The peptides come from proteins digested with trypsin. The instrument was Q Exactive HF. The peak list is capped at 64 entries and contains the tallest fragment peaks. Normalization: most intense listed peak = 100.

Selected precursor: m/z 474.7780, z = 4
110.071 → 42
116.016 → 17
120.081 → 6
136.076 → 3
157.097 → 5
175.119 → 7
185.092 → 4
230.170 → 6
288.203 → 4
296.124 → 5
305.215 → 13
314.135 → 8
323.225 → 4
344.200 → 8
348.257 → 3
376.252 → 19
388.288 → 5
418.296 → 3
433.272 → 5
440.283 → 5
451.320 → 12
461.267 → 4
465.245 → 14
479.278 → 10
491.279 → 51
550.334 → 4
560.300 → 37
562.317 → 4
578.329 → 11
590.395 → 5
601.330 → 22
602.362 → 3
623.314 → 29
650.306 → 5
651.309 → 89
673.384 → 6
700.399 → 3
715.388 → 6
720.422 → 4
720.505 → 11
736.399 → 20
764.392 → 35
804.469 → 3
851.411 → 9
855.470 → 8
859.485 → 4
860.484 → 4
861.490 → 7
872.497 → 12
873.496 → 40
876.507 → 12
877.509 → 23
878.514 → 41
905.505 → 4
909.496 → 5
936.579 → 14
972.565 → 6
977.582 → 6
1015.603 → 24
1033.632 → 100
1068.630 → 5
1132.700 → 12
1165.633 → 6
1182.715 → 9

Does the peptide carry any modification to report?
Yes. Modification list: a TMTpro tag on the N-terminus, carbamidomethylation on C3 and a TMTpro tag on K11.

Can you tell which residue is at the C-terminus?
Lysine, symbol K.

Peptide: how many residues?
11 residues in total.

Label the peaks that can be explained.
451.320 = y1 +K(+304.21), 720.505 = y3 +IR, 936.579 = y5 +SE, 1033.632 = y6 +P, 1132.700 = y7 +V, 376.252 = b1 +(+304.21)-A, 491.279 = b2 +D, 651.309 = b3 +C(+57.02), 764.392 = b4 +L, 590.395 = y2-NH3, 348.257 = a1, 623.314 = a3, 736.399 = a4, 157.097 = int(PS-CO), 185.092 = int(PS), 296.124 = int(PSE-H2O), 314.135 = int(PSE), 305.215 = whole tag

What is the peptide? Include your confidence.
(+304.21)-ADC(+57.02)LVPSEIRK(+304.21) - 99%